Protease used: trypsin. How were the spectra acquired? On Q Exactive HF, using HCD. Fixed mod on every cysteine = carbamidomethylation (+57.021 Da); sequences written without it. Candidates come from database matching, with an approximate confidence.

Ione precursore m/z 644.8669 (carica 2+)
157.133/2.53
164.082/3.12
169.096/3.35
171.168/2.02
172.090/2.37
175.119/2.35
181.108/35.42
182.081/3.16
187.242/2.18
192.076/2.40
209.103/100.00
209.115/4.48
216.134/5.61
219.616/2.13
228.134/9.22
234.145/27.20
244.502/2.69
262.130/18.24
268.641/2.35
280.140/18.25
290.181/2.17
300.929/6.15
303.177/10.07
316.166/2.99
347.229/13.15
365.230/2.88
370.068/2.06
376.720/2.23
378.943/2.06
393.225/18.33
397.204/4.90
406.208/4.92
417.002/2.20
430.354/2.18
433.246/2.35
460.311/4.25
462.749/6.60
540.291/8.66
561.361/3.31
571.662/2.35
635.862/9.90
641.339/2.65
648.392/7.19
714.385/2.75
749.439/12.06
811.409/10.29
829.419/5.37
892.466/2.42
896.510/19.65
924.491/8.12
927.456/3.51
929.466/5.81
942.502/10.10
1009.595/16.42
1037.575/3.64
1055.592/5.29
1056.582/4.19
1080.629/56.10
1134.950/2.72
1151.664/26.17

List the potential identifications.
{"HAALFTSTLLSK": "99%"}

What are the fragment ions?
mz,ion
181.108,a2+
209.103,b2+
216.134,y2-H2O+
234.145,y2+
262.130,b3-H2O+
280.140,b3+
347.229,y3+
365.230,a4+
393.225,b4+
406.208,b8-H2O++
433.246,int. ALFT
460.311,y4+
462.749,b9-H2O++
540.291,b5+
561.361,y5+
635.862,precursor-H2O++
641.339,b6+
648.392,y6+
749.439,y7+
811.409,b8-H2O+
829.419,b8+
896.510,y8+
924.491,b9-H2O+
942.502,b9+
1009.595,y9+
1037.575,b10-H2O+
1055.592,b10+
1080.629,y10+
1151.664,y11+

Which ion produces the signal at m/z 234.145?
m/z 234.145, ion y2+, the last 2 residues (SK), charge 1+.

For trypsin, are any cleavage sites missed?
No site was missed.

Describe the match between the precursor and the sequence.
Compared with the calculated m/z (644.8666), the error amounts to +0.4 ppm.